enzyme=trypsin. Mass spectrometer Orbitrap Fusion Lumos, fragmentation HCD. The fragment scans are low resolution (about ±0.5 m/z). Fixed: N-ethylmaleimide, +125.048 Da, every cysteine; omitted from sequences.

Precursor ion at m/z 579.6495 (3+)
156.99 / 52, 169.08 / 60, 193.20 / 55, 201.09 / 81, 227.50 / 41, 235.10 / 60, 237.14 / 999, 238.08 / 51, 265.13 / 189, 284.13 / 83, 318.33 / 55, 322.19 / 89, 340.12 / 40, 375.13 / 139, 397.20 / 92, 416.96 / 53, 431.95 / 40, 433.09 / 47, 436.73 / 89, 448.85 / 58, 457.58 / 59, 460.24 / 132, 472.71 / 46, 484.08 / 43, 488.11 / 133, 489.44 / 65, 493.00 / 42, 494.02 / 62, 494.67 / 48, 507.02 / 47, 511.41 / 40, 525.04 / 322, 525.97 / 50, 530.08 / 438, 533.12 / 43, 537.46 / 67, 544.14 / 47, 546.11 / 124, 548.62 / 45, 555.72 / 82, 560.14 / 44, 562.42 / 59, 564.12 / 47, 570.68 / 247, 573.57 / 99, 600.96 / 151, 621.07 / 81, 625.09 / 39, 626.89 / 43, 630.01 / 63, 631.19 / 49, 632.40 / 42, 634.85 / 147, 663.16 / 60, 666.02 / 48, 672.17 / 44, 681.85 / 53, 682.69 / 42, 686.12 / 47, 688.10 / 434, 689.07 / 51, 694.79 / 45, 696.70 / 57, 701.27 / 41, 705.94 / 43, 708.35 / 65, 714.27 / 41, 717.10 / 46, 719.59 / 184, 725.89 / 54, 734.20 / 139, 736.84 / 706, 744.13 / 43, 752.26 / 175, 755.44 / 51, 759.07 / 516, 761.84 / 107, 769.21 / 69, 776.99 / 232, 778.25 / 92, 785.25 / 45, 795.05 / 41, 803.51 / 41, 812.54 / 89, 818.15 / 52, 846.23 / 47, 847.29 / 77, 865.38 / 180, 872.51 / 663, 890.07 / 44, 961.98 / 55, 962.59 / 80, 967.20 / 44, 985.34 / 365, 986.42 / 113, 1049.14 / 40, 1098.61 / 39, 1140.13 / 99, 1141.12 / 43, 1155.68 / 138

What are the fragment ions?
237.14 a2
265.13 b2
322.19 b3
436.73 y8++
525.04 y5
525.97 y5 isotope
546.11 y15+++
564.12 b5-H2O
573.57 precursor-H2O+++
621.07 b6-H2O
634.85 y12++
688.10 y6
689.07 y6 isotope
708.35 y13++
734.20 b7-H2O
736.84 y14++
752.26 b7 or b14++
759.07 y7
865.38 b8
872.51 y8
985.34 y9
986.42 y9 isotope
1098.61 y10
1155.68 y11

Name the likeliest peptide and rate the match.
TYGFLGIIIAYPHGSK
ID confidence: 0.99

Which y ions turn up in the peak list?
y5, y6, y7, y8, y9, y10, y11, y12, y13, y14 and y15.